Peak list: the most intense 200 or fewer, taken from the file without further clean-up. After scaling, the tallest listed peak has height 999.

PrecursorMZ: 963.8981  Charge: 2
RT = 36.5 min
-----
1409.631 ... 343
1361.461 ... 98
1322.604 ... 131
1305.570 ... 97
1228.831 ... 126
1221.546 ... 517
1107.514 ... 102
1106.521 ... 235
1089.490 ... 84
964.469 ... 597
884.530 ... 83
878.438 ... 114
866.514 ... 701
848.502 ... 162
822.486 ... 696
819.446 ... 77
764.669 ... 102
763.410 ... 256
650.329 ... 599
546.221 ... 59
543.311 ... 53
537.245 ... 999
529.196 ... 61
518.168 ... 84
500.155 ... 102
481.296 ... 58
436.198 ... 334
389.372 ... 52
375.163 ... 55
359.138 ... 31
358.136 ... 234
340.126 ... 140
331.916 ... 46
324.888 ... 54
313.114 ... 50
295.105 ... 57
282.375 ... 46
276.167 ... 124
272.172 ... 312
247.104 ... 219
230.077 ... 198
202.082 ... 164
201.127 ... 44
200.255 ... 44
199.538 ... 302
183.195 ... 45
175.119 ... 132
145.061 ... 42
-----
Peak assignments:
145.061 a1
175.119 y1
202.082 a2
230.077 b2
276.167 y2
340.126 b3-H2O
358.136 b3
359.138 b3 isotope
436.198 y3
500.155 b4-H2O
518.168 b4
537.245 y4
650.329 y5
763.410 y6
878.438 y7
1089.490 y9-NH3
1106.521 y9
1221.546 y10
1305.570 y11-NH3
1322.604 y11
1409.631 y12
Possible sequences:
1) (cam)-DGQC(cam)STDNNDIITC(cam)TR | 65%
Observed mass: 1925.782 Da

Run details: Biological source: Schistosoma mansoni. Proteins were cut into peptides with trypsin.